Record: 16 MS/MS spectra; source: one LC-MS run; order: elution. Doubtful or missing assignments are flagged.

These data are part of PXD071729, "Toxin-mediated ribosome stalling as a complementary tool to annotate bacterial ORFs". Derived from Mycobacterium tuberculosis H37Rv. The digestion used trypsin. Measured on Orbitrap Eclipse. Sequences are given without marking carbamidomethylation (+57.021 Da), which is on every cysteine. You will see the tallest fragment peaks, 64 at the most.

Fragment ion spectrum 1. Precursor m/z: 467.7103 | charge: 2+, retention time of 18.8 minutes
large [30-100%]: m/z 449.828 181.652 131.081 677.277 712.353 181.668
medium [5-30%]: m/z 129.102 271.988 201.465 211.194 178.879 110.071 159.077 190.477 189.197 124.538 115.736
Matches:
#1 SAVDHMM[+15.9949]K (uncertain, 50%)
#2 SAVDHM[+15.9949]MK (uncertain, 40%)
The fragments leave the site open.
Matched peaks, assuming the first: 110.071 [immonium H], 129.102 [y1-H2O], 131.081 [a2], 159.077 [b2], 677.277 [y5]

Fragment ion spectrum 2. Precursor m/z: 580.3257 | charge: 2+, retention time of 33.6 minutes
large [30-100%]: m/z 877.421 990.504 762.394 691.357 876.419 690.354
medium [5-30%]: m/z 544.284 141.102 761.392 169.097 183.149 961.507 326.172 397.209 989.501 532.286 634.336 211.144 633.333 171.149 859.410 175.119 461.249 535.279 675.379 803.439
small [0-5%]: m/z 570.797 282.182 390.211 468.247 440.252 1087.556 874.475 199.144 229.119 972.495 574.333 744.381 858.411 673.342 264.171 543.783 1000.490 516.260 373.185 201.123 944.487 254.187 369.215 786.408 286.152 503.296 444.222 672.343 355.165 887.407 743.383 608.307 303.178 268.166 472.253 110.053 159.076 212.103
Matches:
#1 VVSAQTAQTVR (probable, 90%)
Modified residues: none | Intensity explained: 10% | Order not fixed by the main ion series: Q8-V10
Matched peaks: 171.149 [a2], 175.119 [y1], 199.144 [b2], 268.166 [b3-H2O], 468.247 [b5-NH3], 472.253 [y9-H2O(2+)], 503.296 [y4], 574.333 [y5], 675.379 [y6], 786.408 [y7-NH3], 803.439 [y7], 874.475 [y8], 944.487 [y9-NH3], 961.507 [y9]
Apparently also in the isolation window: APIDAGTAASQR (2+), giving 169.097 [b2], 282.182 [b3], 303.178 [y2], 390.211 [y3], 397.209 [b4], 461.249 [y4], 532.286 [y5], 633.333 [y6], 690.354 [y7], 761.392 [y8], 876.419 [y9], 989.501 [y10]

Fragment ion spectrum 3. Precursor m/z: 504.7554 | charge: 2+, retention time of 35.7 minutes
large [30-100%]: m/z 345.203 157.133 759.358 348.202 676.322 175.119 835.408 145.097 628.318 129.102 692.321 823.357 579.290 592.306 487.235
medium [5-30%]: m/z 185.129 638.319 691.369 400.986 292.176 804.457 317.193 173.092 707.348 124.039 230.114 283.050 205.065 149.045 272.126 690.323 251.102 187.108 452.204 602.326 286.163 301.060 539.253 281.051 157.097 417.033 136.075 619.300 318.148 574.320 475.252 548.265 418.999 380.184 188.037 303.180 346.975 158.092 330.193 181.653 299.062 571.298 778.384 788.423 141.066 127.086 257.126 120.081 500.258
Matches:
#1 GVDVVSAM[+15.9949]SK (favoured, 80%)
Matched peaks: 129.102 [a2], 157.097 [b2], 272.126 [b3], 475.252 [y5-CH4SO], 539.253 [y5], 574.320 [y6-CH4SO], 628.318 [b7], 638.319 [y6]
Apparently also in the isolation window: TAGAQFDAAR (2+), giving 173.092 [b2], 175.119 [y1], 230.114 [b3], 317.193 [y3], 579.290 [y5], 707.348 [y6], 778.384 [y7], 835.408 [y8]

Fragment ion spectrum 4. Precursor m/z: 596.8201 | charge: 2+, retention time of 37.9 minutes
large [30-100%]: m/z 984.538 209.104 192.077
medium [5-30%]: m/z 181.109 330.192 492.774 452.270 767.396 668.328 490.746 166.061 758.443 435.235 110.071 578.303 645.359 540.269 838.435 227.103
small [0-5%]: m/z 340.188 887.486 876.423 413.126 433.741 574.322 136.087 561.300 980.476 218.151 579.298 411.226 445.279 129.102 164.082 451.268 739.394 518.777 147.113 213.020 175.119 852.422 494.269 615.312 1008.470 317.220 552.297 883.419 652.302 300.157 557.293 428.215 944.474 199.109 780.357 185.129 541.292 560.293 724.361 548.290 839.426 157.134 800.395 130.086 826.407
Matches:
#1 AHPELAEQVAK (secure, 99%)
Modified residues: none | Intensity explained: 64% | Order not fixed by the main ion series: none
Matched peaks: 110.071 [immonium H], 129.102 [y1-H2O], 130.086 [y1-NH3], 147.113 [y1], 181.109 [a2], 199.109 [internal PE-CO], 209.104 [b2], 218.151 [y2], 227.103 [internal PE], 317.220 [y3], 340.188 [internal PEL], 411.226 [internal PELA], 428.215 [internal AEQV], 445.279 [y4], 492.774 [y9(2+)], 540.269 [internal PELAE], 548.290 [b5], 552.297 [y10-H2O(2+)], 557.293 [y5-NH3], 561.300 [y10(2+)], 574.322 [y5], 645.359 [y6], 668.328 [internal PELAEQ], 758.443 [y7], 876.423 [b8], 887.486 [y8], 984.538 [y9]
Apparently also in the isolation window: LADLQM[+15.9949]TQEK (2+), giving 185.129 [b2], 300.157 [b3], 652.302 [y5], 780.357 [y6], 1008.470 [y8]

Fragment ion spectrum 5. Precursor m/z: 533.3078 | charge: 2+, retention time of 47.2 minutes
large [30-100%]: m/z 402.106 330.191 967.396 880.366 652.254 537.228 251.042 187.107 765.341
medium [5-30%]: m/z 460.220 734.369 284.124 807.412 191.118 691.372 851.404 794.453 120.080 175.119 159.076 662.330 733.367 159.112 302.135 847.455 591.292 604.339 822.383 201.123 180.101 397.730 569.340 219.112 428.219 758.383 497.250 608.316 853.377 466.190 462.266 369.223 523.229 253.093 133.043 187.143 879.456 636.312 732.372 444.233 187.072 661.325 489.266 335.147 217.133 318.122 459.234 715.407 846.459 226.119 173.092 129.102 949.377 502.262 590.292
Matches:
#1 TAVPQSIPPR (probable, 90%)
Modified residues: none | Intensity explained: 5% | Order not fixed by the main ion series: T1-A2, P4-Q5, S6-I7
Matched peaks: 173.092 [b2], 175.119 [y1], 369.223 [y3], 397.730 [y7(2+)], 569.340 [y5]
Apparently also in the isolation window: VSDLDAMCR (2+), giving 187.107 [b2], 302.135 [b3], 335.147 [y2], 466.190 [y3], 537.228 [y4], 652.254 [y5], 765.341 [y6], 880.366 [y7], 967.396 [y8]

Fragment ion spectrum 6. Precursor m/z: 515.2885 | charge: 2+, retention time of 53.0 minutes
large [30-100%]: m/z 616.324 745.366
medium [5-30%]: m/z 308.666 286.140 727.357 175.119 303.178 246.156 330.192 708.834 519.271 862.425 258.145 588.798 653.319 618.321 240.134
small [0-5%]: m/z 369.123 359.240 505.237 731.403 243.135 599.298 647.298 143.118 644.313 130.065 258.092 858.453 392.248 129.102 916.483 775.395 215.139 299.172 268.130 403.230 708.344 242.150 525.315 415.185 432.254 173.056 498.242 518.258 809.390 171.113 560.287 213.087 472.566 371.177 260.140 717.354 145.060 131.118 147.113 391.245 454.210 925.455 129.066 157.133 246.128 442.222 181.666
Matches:
#1 LGQLLSQDR (probable, 90%)
Modified residues: none | Intensity explained: 9% | Order not fixed by the main ion series: S6-D8
Matched peaks: 143.118 [a2], 171.113 [b2], 175.119 [y1], 299.172 [b3], 505.237 [y4], 618.321 [y5], 731.403 [y6], 916.483 [y8]
Apparently also in the isolation window: IQEGSGLSKEDIDR (3+), giving 242.150 [b2], 403.230 [y3], 518.258 [y4], 647.298 [y5], 775.395 [y6], 862.425 [y7]

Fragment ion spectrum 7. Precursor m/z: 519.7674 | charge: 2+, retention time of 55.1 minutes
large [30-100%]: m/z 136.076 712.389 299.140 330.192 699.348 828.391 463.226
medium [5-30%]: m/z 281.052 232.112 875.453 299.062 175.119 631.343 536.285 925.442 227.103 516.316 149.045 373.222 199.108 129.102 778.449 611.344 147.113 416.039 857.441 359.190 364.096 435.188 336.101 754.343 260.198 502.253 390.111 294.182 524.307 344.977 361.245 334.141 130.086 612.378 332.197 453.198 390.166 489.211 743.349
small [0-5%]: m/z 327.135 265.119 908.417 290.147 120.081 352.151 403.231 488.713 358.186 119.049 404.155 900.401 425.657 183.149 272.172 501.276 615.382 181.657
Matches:
#1 LPEYYPTR (secure, 99%)
Modified residues: none | Intensity explained: 33% | Order not fixed by the main ion series: P6-T7
Matched peaks: 136.076 [immonium Y], 175.119 [y1], 183.149 [a2], 373.222 [y3], 390.166 [internal PEY], 463.226 [y7(2+)], 536.285 [y4], 699.348 [y5], 828.391 [y6], 908.417 [y7-NH3], 925.442 [y7]
Apparently also in the isolation window: YYTSYTLK (2+), giving 147.113 [y1], 260.198 [y2], 327.135 [b2], 361.245 [y3], 524.307 [y4], 611.344 [y5], 712.389 [y6], 875.453 [y7]

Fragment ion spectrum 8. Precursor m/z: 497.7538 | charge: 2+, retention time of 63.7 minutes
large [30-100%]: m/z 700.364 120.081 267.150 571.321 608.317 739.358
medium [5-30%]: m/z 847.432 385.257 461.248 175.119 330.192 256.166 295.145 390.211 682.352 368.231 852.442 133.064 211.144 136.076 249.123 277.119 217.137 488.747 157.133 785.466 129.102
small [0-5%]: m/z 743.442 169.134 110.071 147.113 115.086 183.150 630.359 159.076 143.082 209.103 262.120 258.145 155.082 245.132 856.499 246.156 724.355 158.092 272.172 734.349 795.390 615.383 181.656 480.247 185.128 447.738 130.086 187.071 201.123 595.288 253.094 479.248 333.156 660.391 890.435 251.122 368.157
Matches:
#1 FFEGEPIR (secure, 99%)
Modified residues: none | Intensity explained: 61% | Order not fixed by the main ion series: G4-E5, P6-I7
Matched peaks: 120.081 [immonium F], 158.092 [y1-NH3], 159.076 [internal EG-CO], 175.119 [y1], 183.150 [internal PI-CO], 187.071 [internal EG], 211.144 [internal PI], 249.123 [internal FE-CO], 267.150 [a2], 277.119 [internal FE], 295.145 [b2], 368.231 [y3-NH3], 385.257 [y3], 488.747 [parent-H2O(2+)], 571.321 [y5], 682.352 [y6-H2O], 700.364 [y6], 847.432 [y7]

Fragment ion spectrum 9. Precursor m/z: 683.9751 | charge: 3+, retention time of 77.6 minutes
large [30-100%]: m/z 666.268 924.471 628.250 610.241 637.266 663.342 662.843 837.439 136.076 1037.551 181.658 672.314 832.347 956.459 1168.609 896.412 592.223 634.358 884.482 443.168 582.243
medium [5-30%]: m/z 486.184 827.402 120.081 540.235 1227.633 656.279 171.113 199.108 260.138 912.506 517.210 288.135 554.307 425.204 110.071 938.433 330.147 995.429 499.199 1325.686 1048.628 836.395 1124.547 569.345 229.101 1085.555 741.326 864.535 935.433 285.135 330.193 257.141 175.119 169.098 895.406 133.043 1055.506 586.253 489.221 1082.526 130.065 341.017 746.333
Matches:
#1 HFTGTGACYVETGDHQAAK (probable, 90%)
Modified residues: only the fixed ones | Intensity explained: 19% | Order not fixed by the main ion series: H1-F2, T3-A7, T12-D14, H15-K19
Matched peaks: 110.071 [immonium H], 120.081 [immonium F], 133.043 [immonium C(cam)], 136.076 [immonium Y], 257.141 [a2], 285.135 [b2], 554.307 [y5], 672.314 [b7], 827.402 [y8], 832.347 [b8], 938.433 [y9-H2O], 956.459 [y9], 1055.506 [y10]

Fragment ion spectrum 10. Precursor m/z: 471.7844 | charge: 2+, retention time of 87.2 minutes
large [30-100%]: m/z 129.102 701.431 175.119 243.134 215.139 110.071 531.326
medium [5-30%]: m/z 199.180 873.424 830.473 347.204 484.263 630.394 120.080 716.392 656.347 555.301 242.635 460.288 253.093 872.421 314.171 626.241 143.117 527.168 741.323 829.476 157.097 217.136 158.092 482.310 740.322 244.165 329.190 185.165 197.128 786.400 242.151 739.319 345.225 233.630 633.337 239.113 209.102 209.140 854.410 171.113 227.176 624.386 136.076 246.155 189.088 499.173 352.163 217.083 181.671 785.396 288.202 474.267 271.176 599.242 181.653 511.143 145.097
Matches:
#1 ILELEGLR (probable, 90%)
Modified residues: none | Intensity explained: 14% | Order not fixed by the main ion series: E3-L4
Matched peaks: 158.092 [y1-NH3], 175.119 [y1], 199.180 [a2], 227.176 [b2], 271.176 [y2-NH3], 288.202 [y2], 345.225 [y3], 474.267 [y4], 716.392 [y6], 829.476 [y7]
Apparently also in the isolation window: GVNCDHVLISETAHTAR (4+), giving 157.097 [b2], 246.155 [y2], 347.204 [y3], 484.263 [y4], 555.301 [y5], 656.347 [y6], 872.421 [y8]

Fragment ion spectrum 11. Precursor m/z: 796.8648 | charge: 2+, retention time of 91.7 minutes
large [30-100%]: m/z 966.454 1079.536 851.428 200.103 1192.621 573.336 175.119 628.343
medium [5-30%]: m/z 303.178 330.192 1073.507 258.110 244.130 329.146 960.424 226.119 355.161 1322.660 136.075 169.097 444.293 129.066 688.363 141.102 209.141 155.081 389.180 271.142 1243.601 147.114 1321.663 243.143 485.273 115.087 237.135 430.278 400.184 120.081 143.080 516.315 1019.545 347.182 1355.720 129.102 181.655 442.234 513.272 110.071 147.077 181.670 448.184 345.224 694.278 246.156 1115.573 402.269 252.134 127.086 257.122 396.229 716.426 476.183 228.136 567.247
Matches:
#1 AMM[+15.9949]GILGCDPLDQR (favoured, 75%)
#2 AM[+15.9949]MGILGCDPLDQR (outside chance, 15%)
The fragments leave the site open.
Matched peaks, assuming the first: 175.119 [y1], 303.178 [y2], 628.343 [y5], 960.424 [y8], 1073.507 [y9]
Apparently also in the isolation window: AAGAELLDYDEVVAR (2+), giving 143.080 [b2], 200.103 [b3], 246.156 [y2], 271.142 [b4], 345.224 [y3], 400.184 [b5], 444.293 [y4], 513.272 [b6], 573.336 [y5], 688.363 [y6], 851.428 [y7], 966.454 [y8], 1079.536 [y9], 1192.621 [y10], 1321.663 [y11]

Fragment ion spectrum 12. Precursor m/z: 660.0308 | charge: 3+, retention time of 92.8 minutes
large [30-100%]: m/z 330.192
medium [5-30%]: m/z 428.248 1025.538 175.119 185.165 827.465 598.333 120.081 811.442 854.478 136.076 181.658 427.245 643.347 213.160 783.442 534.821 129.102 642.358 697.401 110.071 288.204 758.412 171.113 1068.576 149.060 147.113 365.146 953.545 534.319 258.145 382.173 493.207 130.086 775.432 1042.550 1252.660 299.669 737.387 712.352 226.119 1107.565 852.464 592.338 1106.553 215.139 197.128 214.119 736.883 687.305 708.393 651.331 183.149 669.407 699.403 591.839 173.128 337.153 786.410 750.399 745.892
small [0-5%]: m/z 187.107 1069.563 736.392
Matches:
#1 VRDVQVNVDVAGHTVIEK (secure, 99%)
Modified residues: none | Intensity explained: 33% | Order not fixed by the main ion series: V1-Q5, H13-T14, V15-E17
Matched peaks: 110.071 [immonium H], 120.081 [b2-NH3(2+)], 129.102 [y1-H2O], 130.086 [y1-NH3], 147.113 [y1], 258.145 [y2-H2O], 299.669 [b5(2+)], 598.333 [b5], 669.407 [a6], 697.401 [b6], 708.393 [y6-H2O], 736.883 [b14-H2O(2+)], 737.387 [b14-NH3(2+)], 745.892 [b14(2+)], 783.442 [y7], 786.410 [b15-H2O(2+)], 811.442 [b7], 854.478 [y8], 953.545 [y9], 1025.538 [b9], 1068.576 [y10], 1107.565 [b10-NH3], 1252.660 [b12]

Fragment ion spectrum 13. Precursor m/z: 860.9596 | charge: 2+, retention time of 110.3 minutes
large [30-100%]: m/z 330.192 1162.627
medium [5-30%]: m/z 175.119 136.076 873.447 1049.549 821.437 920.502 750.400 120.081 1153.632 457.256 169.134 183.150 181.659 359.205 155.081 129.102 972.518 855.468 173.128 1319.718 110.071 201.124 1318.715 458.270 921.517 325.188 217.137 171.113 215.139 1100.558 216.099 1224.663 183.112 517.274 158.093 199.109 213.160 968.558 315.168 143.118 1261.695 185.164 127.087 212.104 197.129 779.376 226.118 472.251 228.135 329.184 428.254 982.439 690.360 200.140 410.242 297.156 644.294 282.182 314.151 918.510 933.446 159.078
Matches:
#1 LMSAGVIEVAPLAYMR (secure, 98%)
Modified residues: none | Intensity explained: 32% | Order not fixed by the main ion series: L1-A4, P11-M15
Matched peaks: 136.076 [immonium Y], 158.093 [y1-NH3], 175.119 [y1], 216.099 [internal SAG], 217.137 [a2], 228.135 [internal AGV], 282.182 [internal APL], 314.151 [b3-H2O], 315.168 [internal SAGV], 750.400 [y6], 821.437 [y7], 920.502 [y8], 1049.549 [y9], 1162.627 [y10], 1261.695 [y11], 1318.715 [y12], 1319.718 [y12 M+1]

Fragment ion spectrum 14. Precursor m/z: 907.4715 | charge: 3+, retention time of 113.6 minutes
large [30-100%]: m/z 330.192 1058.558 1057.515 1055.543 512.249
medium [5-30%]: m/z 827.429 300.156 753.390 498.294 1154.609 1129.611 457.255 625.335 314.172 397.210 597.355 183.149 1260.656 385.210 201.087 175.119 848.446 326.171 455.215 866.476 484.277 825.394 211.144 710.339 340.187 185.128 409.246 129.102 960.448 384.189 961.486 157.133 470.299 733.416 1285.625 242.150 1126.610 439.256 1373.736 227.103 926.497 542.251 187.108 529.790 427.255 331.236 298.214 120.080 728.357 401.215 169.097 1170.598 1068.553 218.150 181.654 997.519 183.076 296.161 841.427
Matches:
#1 RVEDVLDVEVPLADLPAQAEAWER (probable, 90%)
Modified residues: none | Intensity explained: 27% | Order not fixed by the main ion series: R1-V5, L6-D7, P11-A13, A17-E23
Matched peaks: 120.080 [b2-NH3(2+)], 175.119 [y1], 300.156 [b5(2+)], 326.171 [internal EVP], 397.210 [internal PLAD], 439.256 [internal EVPL], 827.429 [b7], 926.497 [b8], 960.448 [y8], 1055.543 [b9], 1057.515 [y9], 1126.610 [a10], 1154.609 [b10], 1170.598 [y10], 1285.625 [y11]
Apparently also in the isolation window: EALLAVPGSAAQIQLMAPLDESSVIAK (3+), giving 201.087 [b2], 218.150 [y2], 314.172 [b3], 331.236 [y3], 427.255 [b4], 498.294 [b5], 733.416 [y7], 1129.611 [y11], 1260.656 [y12], 1373.736 [y13]

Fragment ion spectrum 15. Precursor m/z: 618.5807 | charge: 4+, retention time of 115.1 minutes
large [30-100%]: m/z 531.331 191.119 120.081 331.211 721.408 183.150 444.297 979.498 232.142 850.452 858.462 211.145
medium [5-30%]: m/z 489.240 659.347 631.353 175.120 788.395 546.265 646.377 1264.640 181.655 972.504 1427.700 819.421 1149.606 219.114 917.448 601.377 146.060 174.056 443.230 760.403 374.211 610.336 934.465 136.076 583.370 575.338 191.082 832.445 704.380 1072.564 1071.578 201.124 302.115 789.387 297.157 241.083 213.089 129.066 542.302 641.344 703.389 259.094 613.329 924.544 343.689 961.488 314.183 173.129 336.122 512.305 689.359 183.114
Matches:
#1 AFLEDLAVVTGGQVVNPDAGMVLR (probable, 85%)
Modified residues: none | Intensity explained: 27% | Order not fixed by the main ion series: A1-F2, L3-L6, V8-V14, P17-D18, G20-L23
Matched peaks: 120.081 [immonium F], 175.120 [y1], 191.119 [a2], 219.114 [b2], 314.183 [b3-H2O], 443.230 [b4-H2O], 575.338 [y5], 641.344 [y12-NH3(2+)], 646.377 [y6], 689.359 [b6], 760.403 [b7], 858.462 [y8], 972.504 [y9], 1071.578 [y10]

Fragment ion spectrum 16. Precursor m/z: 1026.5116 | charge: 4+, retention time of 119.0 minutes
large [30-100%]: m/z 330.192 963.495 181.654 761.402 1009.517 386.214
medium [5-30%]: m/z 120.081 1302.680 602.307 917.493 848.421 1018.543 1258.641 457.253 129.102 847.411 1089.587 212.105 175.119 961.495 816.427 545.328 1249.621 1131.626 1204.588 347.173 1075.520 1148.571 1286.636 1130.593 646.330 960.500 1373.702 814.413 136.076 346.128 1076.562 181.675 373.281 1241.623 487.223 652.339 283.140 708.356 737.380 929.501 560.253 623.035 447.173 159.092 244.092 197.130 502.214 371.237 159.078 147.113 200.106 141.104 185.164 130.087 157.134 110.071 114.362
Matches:
#1 KALEAGYDLNQVLTTEDLVSGENVFFCATGVTDGDLLK (probable, 90%)
Modified residues: only the fixed ones | Intensity explained: 31% | Order not fixed by the main ion series: K1-D8, N10-Q11, L13-F26, G30-V31, T32-D33, G34-D35
Matched peaks: 120.081 [immonium F], 129.102 [y1-H2O], 130.087 [y1-NH3], 136.076 [immonium Y], 147.113 [y1], 346.128 [internal TED], 373.281 [y3], 447.173 [internal TTED], 545.328 [y5], 602.307 [b11(2+)], 761.402 [y7], 848.421 [b8], 917.493 [y9], 961.495 [b9], 1018.543 [y10], 1089.587 [y11], 1249.621 [y12], 1302.680 [b12]